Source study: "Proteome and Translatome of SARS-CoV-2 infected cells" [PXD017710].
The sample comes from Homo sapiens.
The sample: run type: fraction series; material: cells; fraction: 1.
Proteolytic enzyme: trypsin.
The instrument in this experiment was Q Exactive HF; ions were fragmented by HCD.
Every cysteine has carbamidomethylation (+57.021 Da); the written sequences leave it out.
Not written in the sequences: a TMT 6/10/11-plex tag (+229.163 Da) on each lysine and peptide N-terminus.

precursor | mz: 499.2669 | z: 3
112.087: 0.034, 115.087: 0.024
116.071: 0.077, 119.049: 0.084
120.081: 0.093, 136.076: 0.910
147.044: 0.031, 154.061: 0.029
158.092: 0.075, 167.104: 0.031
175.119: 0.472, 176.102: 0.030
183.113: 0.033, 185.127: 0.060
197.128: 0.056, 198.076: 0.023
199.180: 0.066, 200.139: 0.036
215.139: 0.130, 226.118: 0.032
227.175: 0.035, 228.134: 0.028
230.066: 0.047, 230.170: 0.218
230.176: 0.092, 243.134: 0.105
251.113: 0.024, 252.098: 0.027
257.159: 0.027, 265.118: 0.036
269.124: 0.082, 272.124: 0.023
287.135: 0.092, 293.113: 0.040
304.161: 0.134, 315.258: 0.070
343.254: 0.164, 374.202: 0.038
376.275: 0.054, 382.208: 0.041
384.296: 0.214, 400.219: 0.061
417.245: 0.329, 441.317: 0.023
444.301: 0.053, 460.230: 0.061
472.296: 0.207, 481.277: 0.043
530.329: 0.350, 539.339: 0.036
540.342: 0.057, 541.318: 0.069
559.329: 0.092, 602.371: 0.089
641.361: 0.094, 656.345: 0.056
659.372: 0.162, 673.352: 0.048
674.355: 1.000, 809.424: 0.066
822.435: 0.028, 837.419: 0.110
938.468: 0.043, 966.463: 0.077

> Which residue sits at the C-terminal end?
Arginine (R).

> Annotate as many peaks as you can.
  112.087 immonium R-NH3
  136.076 immonium Y
  158.092 y_1-NH3
  175.119 y_1
  199.180 IL-CO internal
  215.139 EI-CO internal
  227.175 IL internal
  230.170 cleaved tag
  243.134 EI internal
  265.118 YE-CO internal
  287.135 y_2-NH3
  293.113 YE internal
  304.161 y_2
  315.258 a_1
  343.254 b_1
  400.219 y_3-NH3
  417.245 y_3
  444.301 a_2
  460.230 y_7-H2O 2+
  472.296 b_2
  530.329 y_4
  541.318 b_3-H2O
  559.329 b_3
  641.361 y_5-H2O
  656.345 b_4-H2O
  659.372 y_5
  674.355 b_4
  809.424 a_5
  822.435 y_6
  837.419 b_5
  938.468 a_6
  966.463 b_6

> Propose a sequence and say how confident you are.
LESDYEILER
ID confidence: 99%

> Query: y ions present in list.
y1, y2, y3, y4, y5 and y6.

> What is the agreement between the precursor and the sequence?
theoretical_mz=499.2662; error=+1.3 ppm.

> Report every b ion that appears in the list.
b1, b2, b3, b4, b5 and b6.

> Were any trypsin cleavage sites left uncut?
It has none.